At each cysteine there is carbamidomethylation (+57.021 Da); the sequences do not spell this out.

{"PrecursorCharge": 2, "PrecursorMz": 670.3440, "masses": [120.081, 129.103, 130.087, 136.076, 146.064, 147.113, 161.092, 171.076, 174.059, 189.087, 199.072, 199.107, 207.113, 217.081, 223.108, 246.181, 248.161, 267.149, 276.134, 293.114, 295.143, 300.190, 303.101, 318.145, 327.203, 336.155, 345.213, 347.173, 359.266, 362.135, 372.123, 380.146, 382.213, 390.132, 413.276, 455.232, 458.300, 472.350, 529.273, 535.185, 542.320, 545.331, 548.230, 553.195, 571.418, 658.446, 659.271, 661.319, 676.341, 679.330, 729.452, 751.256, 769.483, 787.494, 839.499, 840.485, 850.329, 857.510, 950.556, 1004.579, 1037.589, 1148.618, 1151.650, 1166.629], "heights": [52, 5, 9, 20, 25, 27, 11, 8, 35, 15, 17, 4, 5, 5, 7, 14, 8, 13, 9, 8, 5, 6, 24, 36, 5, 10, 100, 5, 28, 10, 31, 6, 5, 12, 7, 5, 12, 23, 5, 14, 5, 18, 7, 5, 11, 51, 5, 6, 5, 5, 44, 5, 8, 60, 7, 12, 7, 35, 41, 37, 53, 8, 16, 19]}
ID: (+42.01)-MESYESVILVK (65%) or (+42.01)-MESYESVLLVK (35%)
I/L variants: identical fragment masses.
Precursor neutral mass: 1338.673 Da
Identified fragments (top candidate):
* 787.494 = y7
* 1037.589 = y9
* 658.446 = y6
* 950.556 = y8
* 174.059 = b1
* 372.123 = b3-H2O
* 359.266 = y3
* 147.113 = y1
* 146.064 = a1
* 303.101 = b2
* 472.350 = y4
* 136.076 = imm. Y
* 1166.629 = y10
* 199.072 = int. ES-H2O
* 189.087 = int. ES-CO
* 246.181 = y2
* 535.185 = b4-H2O
* 390.132 = b3
* 571.418 = y5
* 362.135 = a3
* 130.087 = y1-NH3
* 293.114 = int. YE
* 769.483 = y7-H2O
* 1148.618 = y10-H2O
* 413.276 = int. SVIL
* 850.329 = b7-H2O
* 300.190 = int. SVI
* 380.146 = int. ESY
* 751.256 = b6-H2O
* 553.195 = b4
* 217.081 = int. ES
* 129.103 = y1-H2O

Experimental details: The study's record names Spodoptera frugiperda and Trichoplusia ni. Proteins were subjected to digestion with trypsin. The peak lists were processed by MaxQuant, which moves fragments of known charge to their 1+ m/z.